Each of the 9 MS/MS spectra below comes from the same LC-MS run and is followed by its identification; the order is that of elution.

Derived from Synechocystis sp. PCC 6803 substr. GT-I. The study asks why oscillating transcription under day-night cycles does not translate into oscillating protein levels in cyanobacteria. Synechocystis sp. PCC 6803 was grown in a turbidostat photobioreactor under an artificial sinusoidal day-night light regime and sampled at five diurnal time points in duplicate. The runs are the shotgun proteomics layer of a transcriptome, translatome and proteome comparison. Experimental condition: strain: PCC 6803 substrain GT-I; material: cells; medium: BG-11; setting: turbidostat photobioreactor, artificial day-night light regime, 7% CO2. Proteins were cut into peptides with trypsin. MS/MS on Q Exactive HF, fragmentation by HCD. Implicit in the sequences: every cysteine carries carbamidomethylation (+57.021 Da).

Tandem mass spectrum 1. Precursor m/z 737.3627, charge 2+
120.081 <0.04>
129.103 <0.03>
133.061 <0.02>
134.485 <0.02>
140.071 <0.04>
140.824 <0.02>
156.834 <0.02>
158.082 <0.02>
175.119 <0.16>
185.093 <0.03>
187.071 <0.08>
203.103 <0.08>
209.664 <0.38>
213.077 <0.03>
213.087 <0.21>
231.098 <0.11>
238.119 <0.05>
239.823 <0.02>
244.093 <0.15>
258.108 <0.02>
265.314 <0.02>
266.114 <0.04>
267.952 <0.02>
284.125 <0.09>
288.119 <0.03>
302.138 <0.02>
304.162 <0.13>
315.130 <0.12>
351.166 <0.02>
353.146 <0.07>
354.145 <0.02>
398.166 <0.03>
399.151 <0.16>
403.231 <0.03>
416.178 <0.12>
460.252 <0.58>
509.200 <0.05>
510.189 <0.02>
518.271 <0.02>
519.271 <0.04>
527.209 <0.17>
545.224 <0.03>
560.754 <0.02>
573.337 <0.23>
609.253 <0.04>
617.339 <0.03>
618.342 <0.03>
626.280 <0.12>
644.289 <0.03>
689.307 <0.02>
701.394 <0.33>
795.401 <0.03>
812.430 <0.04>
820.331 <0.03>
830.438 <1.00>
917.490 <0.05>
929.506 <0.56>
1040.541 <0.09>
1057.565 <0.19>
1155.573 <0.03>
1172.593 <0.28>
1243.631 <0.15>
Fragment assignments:
175.119 y(1) +R
304.162 y(2) +E
403.231 y(3) +V
460.252 y(4) +G
573.337 y(5) +I
701.394 y(6) +Q
830.438 y(7) +E
929.506 y(8) +V
1057.565 y(9) +Q
1172.593 y(10) +D
1243.631 y(11) +A
231.098 b(2) +ET
302.138 b(3) +A
545.224 b(5) +DQ
644.289 b(6) +V
812.430 y(7)-18
1040.541 y(9)-17
1155.573 y(10)-17
213.087 b(2)-18
284.125 b(3)-18
399.151 b(4)-18
527.209 b(5)-18
626.280 b(6)-18
203.103 a(2)
187.071 internal AD
244.093 internal DQ
258.108 internal EQ
288.119 internal TAD
315.130 internal ADQ
416.178 internal TADQ
Sequence: ETADQVEQIGVER
Confidence: 99%
Could also be: n/a
Protein match: tRNA modification GTPase MnmE (mnmE, P73839)
Protein positions: 281-293
Observed mass: 1472.711 Da

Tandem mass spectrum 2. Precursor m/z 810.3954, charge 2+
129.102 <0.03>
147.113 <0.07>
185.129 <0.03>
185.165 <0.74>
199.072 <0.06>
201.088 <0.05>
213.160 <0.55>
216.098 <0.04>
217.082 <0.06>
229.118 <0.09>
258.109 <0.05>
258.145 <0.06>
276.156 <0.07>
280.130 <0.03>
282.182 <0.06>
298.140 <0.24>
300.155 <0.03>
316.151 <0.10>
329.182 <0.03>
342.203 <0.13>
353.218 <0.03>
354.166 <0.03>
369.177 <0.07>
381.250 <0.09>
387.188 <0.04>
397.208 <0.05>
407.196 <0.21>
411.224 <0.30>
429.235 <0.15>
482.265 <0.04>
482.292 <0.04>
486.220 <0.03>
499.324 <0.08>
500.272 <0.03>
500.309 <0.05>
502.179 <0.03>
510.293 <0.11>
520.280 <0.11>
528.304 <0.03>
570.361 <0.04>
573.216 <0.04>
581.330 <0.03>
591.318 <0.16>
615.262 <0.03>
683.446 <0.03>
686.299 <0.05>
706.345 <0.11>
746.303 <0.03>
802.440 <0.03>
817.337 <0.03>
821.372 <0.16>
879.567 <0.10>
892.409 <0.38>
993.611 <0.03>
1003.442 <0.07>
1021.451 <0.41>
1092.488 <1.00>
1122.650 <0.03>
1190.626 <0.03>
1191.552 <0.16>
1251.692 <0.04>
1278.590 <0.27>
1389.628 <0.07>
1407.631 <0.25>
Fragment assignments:
147.113 y(1) +K
276.156 y(2) +E
407.196 y(3) +M
520.280 y(4) +L
591.318 y(5) +A
706.345 y(6) +D
821.372 y(7) +D
892.409 y(8) +A
1021.451 y(9) +E
1092.488 y(10) +A
1191.552 y(11) +V
1278.590 y(12) +S
1407.631 y(13) +E
213.160 b(2) +LV
342.203 b(3) +E
429.235 b(4) +S
528.304 b(5) +V
129.102 y(1)-18
258.145 y(2)-18
1003.442 y(9)-18
1389.628 y(13)-18
411.224 b(4)-18
510.293 b(5)-18
581.330 b(6)-18
185.165 a(2)
500.309 a(5)
185.129 internal AL
199.072 internal ES-18
201.088 internal AE
217.082 internal ES
229.118 internal VE
298.140 internal VES-18
300.155 internal VAE
316.151 internal VES
387.188 internal ESVA
Sequence: LVESVAEADDALMEK
Confidence: 99%
Could also be: n/a
Protein match: Elongation factor G 2 (fusB, P74228)
Protein positions: 214-228
Observed mass: 1618.776 Da

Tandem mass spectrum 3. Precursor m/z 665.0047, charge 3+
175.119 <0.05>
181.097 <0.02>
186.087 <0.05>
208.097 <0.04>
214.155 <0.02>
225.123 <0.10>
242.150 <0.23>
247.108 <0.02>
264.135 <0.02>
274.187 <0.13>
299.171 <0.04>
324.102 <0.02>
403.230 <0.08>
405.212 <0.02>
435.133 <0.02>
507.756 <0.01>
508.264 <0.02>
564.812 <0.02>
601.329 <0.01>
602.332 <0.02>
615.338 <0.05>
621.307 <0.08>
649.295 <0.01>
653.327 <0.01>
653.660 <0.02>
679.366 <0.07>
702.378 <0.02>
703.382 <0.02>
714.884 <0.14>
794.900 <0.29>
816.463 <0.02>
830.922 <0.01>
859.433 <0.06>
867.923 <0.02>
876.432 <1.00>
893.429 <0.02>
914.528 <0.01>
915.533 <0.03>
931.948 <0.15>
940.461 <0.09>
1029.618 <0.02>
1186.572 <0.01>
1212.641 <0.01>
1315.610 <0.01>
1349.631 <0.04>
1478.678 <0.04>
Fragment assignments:
175.119 y(1) +R
274.187 y(2) +V
403.230 y(3) +E
649.295 y(5) +MD
859.433 y(7) +PL
564.812 y(9)(2+) +LR
615.338 y(10)(2+) +T
679.366 y(11)(2+) +Q
714.884 y(12)(2+) +A
794.900 y(13)(2+) +C
876.432 y(14)(2+) +Y
940.461 y(15)(2+) +Q
242.150 b(2) +LQ
405.212 b(3) +Y
1212.641 y(10)-17
867.923 y(14)-17(2+)
931.948 y(15)-17(2+)
225.123 b(2)-17
214.155 a(2)
324.102 internal YC
Sequence: LQYCAQTLRPLMDEVR
Confidence: 99%
Could also be: n/a
Protein match: Glutamate--ammonia ligase (glnN, P77970)
Protein positions: 682-697
Observed mass: 1991.992 Da

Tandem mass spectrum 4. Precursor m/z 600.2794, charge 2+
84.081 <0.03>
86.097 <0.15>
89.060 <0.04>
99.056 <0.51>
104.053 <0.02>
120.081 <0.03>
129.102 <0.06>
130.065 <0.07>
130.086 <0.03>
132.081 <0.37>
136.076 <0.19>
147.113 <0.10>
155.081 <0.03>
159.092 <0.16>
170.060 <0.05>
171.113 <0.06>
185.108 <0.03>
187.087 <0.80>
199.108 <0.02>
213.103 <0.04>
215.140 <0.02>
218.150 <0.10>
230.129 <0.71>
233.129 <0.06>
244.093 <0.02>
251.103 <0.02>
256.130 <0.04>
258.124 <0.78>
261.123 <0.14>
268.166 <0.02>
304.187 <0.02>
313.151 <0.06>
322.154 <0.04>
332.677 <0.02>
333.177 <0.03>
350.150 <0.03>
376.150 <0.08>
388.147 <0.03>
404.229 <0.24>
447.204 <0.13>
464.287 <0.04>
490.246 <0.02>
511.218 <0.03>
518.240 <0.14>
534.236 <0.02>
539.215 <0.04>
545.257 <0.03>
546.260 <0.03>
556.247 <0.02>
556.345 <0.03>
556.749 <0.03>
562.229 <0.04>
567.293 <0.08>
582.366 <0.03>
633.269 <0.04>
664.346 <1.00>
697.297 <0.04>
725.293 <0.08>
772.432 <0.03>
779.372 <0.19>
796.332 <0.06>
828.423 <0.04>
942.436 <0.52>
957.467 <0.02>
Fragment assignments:
147.113 y(1) +K
218.150 y(2) +A
404.229 y(3) +W
567.293 y(4) +Y
664.346 y(5) +P
332.677 y(5)(2+)
779.372 y(6) +D
942.436 y(7) +Y
258.124 b(2) +AW
633.269 b(5) +YDP
796.332 b(6) +Y
129.102 y(1)-18
130.086 y(1)-17
556.247 y(8)-17(2+)
230.129 a(2)
233.129 internal PY-28
261.123 internal PY
322.154 internal WY-28
350.150 internal WY
376.150 internal YDP
447.204 internal PYW
518.240 internal PYWA
539.215 internal YDPY
562.229 internal WYDP
84.081 imm(K-17)
136.076 imm(Y)
159.092 imm(W)
Sequence: AWYDPYWAK
Confidence: 99%
Could also be: n/a
Protein match: Sll0735 protein (sll0735, P74630)
Protein positions: 309-317
Observed mass: 1198.544 Da

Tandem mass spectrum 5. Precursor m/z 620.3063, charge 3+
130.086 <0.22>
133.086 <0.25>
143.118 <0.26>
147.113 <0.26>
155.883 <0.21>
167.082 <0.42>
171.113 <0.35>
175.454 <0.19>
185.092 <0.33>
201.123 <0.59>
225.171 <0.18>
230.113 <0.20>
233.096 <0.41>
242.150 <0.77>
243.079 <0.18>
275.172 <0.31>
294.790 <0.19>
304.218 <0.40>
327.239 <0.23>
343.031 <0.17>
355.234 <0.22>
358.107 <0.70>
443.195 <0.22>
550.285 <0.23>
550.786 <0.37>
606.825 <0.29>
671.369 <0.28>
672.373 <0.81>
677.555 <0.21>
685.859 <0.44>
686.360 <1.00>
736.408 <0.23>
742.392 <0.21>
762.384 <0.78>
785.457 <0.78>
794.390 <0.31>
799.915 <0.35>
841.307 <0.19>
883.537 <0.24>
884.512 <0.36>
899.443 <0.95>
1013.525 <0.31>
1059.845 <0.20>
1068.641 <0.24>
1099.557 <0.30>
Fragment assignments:
147.113 y(1) +K
275.172 y(3) +GA
762.384 y(8)
899.443 y(9) +H
1099.557 y(11) +SL
550.285 y(11)(2+)
606.825 y(12)(2+) +L
685.859 y(14)(2+) +SA
799.915 y(16)(2+) +DL
130.086 y(1)-17
201.123 y(2)-17
243.079 b(2)-18
358.107 b(3)-18
233.096 a(2)
242.150 internal GLA
Sequence: EMDLSALSLHGLAMDGAK
Confidence: 99%
Could also be: n/a
Protein match: Uncharacterized protein slr1152 (slr1152, P74221)
Protein positions: 204-221
Observed mass: 1857.897 Da

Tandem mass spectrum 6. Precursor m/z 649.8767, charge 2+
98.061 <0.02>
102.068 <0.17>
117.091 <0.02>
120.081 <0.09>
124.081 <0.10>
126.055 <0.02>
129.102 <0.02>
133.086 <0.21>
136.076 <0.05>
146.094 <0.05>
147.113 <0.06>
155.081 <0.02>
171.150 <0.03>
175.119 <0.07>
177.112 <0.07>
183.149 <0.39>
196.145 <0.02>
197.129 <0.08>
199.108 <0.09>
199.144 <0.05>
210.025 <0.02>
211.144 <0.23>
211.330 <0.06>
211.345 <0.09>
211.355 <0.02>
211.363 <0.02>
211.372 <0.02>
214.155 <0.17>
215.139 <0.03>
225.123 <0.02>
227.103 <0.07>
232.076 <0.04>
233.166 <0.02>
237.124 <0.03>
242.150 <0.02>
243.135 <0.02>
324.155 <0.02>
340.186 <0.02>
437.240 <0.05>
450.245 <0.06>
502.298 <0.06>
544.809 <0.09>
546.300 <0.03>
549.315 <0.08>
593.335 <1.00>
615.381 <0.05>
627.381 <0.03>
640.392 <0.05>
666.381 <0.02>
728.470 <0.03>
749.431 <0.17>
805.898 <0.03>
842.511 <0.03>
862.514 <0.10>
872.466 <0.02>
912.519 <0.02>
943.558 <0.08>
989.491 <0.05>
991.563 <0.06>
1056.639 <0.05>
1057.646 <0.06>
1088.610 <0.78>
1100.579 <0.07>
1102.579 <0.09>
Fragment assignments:
175.119 y(1) +R
450.245 y(4) +GFA
549.315 y(5) +V
749.431 y(7) +TV
862.514 y(8) +L
991.563 y(9) +E
1088.610 y(10) +P
544.809 y(10)(2+)
593.335 y(11)(2+) +P
211.144 b(2) +LP
437.240 b(4) +PE
183.149 a(2)
171.150 internal VV-28
197.129 internal LT-18
199.108 internal PE-28
199.144 internal VV
215.139 internal LT
225.123 internal EL-18
227.103 internal PE
243.135 internal EL
324.155 internal PPE
340.186 internal PEL
120.081 imm(F)
Sequence: LPPELTVVGFAR
Confidence: 99%
Could also be: n/a
Protein match: Glucose-6-phosphate 1-dehydrogenase (zwf, P73411)
Protein positions: 51-62
Observed mass: 1297.739 Da

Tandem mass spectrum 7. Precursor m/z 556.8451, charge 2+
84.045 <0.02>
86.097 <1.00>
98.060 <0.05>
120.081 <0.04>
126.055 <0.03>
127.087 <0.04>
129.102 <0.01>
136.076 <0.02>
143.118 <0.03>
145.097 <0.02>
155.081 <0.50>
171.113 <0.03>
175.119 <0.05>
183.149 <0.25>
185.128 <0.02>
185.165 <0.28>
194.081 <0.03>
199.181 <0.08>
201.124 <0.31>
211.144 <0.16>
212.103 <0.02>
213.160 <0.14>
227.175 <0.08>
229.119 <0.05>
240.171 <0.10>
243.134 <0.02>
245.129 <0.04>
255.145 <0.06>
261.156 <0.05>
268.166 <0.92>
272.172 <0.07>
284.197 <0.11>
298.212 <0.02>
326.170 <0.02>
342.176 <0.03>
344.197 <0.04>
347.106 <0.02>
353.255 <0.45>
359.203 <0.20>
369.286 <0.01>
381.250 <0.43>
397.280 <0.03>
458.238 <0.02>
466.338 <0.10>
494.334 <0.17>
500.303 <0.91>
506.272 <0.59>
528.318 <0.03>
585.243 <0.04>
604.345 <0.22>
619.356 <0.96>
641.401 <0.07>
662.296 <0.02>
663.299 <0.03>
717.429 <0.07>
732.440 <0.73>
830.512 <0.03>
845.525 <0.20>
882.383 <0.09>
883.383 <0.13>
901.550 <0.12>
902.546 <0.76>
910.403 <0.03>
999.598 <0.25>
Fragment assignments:
175.119 y(1) +R
272.172 y(2) +P
359.203 y(3) +S
506.272 y(4) +F
619.356 y(5) +L
732.440 y(6) +I
845.525 y(7) +L
902.546 y(8) +G
999.598 y(9) +P
500.303 y(9)(2+)
211.144 b(2) +IP
268.166 b(3) +G
381.250 b(4) +L
494.334 b(5) +I
255.145 y(2)-17
342.176 y(3)-17
183.149 a(2)
240.171 a(3)
353.255 a(4)
466.338 a(5)
127.087 internal PG-28
143.118 internal GL-28
155.081 internal PG
171.113 internal GL
199.181 internal LI-28
227.175 internal LI
641.401 internal PGLILF
86.097 imm(L/I)
120.081 imm(F)
Sequence: IPGLILFSPR
Confidence: 99%
Could also be: n/a
Protein match: Sll2002 protein (sll2002, P73680)
Protein positions: 194-203
Observed mass: 1111.676 Da
Further peaks fit a co-eluting peptide: LVALLPFVNK [z=2] - b(2) 213.160, y(2) 261.156, b(3) 284.197, b(4) 397.280, y(5) 604.345, y(6) 717.429, y(7) 830.512, y(8) 901.550

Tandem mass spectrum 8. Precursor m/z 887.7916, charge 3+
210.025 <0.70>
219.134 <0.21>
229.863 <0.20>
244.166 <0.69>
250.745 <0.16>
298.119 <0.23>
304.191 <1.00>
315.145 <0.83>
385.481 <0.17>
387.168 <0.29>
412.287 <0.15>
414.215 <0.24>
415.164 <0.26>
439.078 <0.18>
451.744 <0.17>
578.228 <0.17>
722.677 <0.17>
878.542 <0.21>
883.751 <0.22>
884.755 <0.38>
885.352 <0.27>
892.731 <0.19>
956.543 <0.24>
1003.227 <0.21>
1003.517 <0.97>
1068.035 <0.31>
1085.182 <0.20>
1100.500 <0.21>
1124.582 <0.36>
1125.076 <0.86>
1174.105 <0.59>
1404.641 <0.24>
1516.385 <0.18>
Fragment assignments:
244.166 y(2) +PK
1003.517 y(18)(2+)
1068.035 y(19)(2+) +E
1124.582 y(20)(2+) +L
315.145 b(2) +WQ
414.215 b(3) +V
298.119 b(2)-17
1125.076 y(20)(2+) isotope
Sequence: WQVLEPTEVRDFTTLMGTLEAPK
Confidence: 90%
Could also be: n/a
Protein match: Sll1053 protein (sll1053, P72647)
Protein positions: 81-103
Observed mass: 2660.353 Da

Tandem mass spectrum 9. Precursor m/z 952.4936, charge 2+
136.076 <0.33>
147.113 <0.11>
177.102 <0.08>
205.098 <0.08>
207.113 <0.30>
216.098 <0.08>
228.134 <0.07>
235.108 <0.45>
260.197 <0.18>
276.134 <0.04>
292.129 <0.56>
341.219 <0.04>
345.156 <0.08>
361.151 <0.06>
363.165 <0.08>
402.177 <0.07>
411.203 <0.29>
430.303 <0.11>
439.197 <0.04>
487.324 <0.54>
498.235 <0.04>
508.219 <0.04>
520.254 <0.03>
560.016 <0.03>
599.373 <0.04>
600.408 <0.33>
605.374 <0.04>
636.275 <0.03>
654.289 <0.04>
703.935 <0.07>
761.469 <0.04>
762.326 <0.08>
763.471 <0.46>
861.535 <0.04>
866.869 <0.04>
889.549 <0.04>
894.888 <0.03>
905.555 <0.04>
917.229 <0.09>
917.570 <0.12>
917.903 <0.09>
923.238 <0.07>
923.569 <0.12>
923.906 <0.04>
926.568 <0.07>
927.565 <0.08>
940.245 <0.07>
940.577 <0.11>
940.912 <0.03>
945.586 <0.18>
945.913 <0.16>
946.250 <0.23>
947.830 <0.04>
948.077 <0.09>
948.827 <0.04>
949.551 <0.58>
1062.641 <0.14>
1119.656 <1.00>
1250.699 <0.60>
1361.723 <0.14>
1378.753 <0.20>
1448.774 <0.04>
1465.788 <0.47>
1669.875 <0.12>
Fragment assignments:
147.113 y(1) +K
260.197 y(2) +L
430.303 y(4) +GI
487.324 y(5) +G
600.408 y(6) +I
763.471 y(7) +Y
949.551 y(8) +W
1062.641 y(9) +L
1119.656 y(10) +G
1250.699 y(11) +M
1378.753 y(12) +Q
1465.788 y(13) +S
1669.875 y(15) +GF
235.108 b(2) +YA
292.129 b(3) +G
439.197 b(4) +F
654.289 b(6) +SQ
1361.723 y(12)-17
1448.774 y(13)-17
508.219 b(5)-18
636.275 b(6)-18
207.113 a(2)
411.203 a(4)
177.102 internal GF-28
205.098 internal GF
216.098 internal SQ
228.134 internal IGG
276.134 internal AGF
341.219 internal IGGI
345.156 internal FSQ-18
363.165 internal FSQ
520.254 internal GLWY
136.076 imm(Y)
Sequence: YAGFSQMGLWYIGGILK
Confidence: 99%
Could also be: n/a
Protein match: Glutamine synthetase (glnA, P77961)
Protein positions: 290-306
Observed mass: 1902.973 Da